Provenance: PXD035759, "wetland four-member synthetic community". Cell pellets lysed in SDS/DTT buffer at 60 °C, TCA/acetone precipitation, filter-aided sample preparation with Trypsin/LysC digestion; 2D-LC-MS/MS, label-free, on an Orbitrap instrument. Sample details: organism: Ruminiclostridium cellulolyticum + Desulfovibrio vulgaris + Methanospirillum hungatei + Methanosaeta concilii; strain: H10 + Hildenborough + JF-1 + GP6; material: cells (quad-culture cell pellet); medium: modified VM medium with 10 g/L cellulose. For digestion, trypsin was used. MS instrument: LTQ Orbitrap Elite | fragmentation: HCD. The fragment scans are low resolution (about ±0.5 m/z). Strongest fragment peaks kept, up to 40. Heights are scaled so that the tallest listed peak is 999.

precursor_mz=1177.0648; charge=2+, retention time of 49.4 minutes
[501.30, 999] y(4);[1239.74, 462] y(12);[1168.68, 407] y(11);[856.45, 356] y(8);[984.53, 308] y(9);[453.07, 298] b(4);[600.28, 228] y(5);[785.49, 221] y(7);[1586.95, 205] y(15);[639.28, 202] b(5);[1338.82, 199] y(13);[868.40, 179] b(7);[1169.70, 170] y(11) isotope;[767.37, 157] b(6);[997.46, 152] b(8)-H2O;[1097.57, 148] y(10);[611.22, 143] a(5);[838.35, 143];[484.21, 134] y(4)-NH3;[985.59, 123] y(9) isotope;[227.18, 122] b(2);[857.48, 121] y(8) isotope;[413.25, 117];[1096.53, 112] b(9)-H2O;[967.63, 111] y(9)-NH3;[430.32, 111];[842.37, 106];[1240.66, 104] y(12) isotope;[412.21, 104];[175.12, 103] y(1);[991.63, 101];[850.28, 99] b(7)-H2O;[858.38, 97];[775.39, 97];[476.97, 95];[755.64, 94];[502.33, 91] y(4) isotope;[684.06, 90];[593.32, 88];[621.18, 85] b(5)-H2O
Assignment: [Gln->pyro-Glu]-QDPEWQTM[Oxidation]VAALQAGQVPTQR (prob. 0.99)
Mods: cyclisation to pyroglutamate on the N-terminus and oxidation on M8; Calculated monoisotopic mass: 2352.1168 Da; Intensity explained: 83%; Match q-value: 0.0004; Source protein: Endoglucanase F (celCCF, P37698); Protein positions: 615-635; Residues whose order the peaks leave open: Q1-D2, P3-E4, G15-Q16, P18-Q20